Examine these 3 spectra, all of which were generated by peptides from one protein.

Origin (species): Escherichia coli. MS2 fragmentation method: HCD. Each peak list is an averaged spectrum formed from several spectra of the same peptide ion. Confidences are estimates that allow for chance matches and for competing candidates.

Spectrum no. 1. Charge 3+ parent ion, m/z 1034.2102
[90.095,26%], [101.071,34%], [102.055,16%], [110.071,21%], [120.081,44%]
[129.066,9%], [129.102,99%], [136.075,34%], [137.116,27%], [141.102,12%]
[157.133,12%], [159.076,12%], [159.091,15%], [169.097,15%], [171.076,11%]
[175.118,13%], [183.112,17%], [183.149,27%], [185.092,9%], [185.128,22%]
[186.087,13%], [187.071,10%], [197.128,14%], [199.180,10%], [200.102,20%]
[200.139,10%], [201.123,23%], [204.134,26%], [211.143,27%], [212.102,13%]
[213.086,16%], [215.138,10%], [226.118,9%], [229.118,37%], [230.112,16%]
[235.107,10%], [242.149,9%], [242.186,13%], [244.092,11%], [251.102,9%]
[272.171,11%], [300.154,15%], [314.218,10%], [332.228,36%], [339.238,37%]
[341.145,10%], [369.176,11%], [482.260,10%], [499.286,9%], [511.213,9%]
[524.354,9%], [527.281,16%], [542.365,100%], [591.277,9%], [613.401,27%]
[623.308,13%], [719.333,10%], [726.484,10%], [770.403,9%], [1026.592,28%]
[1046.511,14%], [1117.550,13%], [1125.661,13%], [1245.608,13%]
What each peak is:
101.071	immonium Q
102.055	immonium E
120.081	immonium F
129.102	y1-18
201.123	a2
204.134	y2
229.118	b2
300.154	b3
314.218	y3-18
332.228	y3
339.238	int. PLK
499.286	a5
527.281	b5
542.365	y5
613.401	y6
623.308	b11^2
726.484	y7
770.403	b7
1026.592	y10
1046.511	b9
1117.550	b10
1125.661	y11
1245.608	b11
Likeliest peptide: LDANLKDFEAQLASTETQVGNELAPLKGK, confident, 99%

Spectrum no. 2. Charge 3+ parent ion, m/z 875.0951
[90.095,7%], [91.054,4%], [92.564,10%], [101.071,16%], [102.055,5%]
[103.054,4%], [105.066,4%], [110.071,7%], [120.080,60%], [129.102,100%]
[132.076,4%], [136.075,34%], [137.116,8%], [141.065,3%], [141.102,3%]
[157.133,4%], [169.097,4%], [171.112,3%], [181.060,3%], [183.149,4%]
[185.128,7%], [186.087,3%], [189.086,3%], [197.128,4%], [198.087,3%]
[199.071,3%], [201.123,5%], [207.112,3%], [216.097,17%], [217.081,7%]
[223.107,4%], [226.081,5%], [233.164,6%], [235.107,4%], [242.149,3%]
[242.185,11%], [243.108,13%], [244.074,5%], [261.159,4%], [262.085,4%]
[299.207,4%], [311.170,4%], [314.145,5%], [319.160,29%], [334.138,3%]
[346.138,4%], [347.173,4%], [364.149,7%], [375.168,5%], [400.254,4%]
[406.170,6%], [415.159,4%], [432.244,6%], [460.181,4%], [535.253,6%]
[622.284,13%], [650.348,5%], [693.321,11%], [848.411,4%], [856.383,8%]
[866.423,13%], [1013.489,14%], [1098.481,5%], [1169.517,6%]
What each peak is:
101.071	immonium Q
102.055	immonium E
120.080	immonium F
136.075	immonium Y
141.102	b3-18^2
157.133	int. LA-28
171.112	b2
185.128	int. LA
186.087	int. AN
189.086	int. TS
198.087	int. SQ-18
199.071	int. SE-18
201.123	int. LS
207.112	int. YA-28
216.097	int. SQ
217.081	int. SE
233.164	int. FL-28
235.107	int. YA
242.149	int. QL
242.185	int. LK
243.108	int. NQ
244.074	int. ASC-18
261.159	int. FL
262.085	int. ASC
299.207	b3
314.145	int. ANQ
319.160	y3
346.138	int. SEF-18
364.149	int. SEF
375.168	int. ASCL
400.254	b4
406.170	int. NQY
432.244	y4
535.253	y5
622.284	y6
650.348	b6
693.321	y7
848.411	b8-18
856.383	y8
866.423	b8
1013.489	b9
1098.481	y10
1169.517	y11
Likeliest peptide: LGKTSYSEFLSQLANQYASCLKGD, confident, 99%

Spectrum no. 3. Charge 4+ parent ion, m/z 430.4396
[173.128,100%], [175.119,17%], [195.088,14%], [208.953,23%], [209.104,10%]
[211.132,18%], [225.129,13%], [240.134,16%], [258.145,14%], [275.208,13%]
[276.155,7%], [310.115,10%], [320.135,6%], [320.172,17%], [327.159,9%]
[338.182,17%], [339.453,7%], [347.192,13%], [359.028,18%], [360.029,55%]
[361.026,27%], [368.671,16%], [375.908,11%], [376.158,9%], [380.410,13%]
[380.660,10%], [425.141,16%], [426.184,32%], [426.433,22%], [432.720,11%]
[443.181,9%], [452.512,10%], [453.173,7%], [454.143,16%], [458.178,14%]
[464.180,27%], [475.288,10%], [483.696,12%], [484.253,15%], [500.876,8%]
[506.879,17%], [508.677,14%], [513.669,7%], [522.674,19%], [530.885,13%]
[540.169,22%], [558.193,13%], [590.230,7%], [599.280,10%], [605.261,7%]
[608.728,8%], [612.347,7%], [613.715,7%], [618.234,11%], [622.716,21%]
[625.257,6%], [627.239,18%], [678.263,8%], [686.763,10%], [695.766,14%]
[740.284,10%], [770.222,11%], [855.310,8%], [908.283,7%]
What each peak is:
225.129	b4-17^2
258.145	y2-18
276.155	y2
310.115	int. HGD
320.172	int. SIH-18
338.182	int. SIH
347.192	y3
368.671	y6^2
425.141	int. HGDD
426.184	y7^2
453.173	int. DHAE
464.180	y12^3
483.696	y8^2
484.253	y4
530.885	y14^3
599.280	y5
627.239	y11^2
678.263	b12-17^2
695.766	y12^2
Likeliest peptide: KSIHGDDDDHDHAEK, confident, 99%

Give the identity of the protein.
High-affinity zinc uptake system protein ZnuA (znuA, P39172).

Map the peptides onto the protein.
KSIHGDDDDHDHAEK (116-130), LDANLKDFEAQLASTETQVGNELAPLKGK (173-201), LGKTSYSEFLSQLANQYASCLKGD (287-310).

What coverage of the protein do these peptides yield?
Coverage = 68/310 residues = 22%.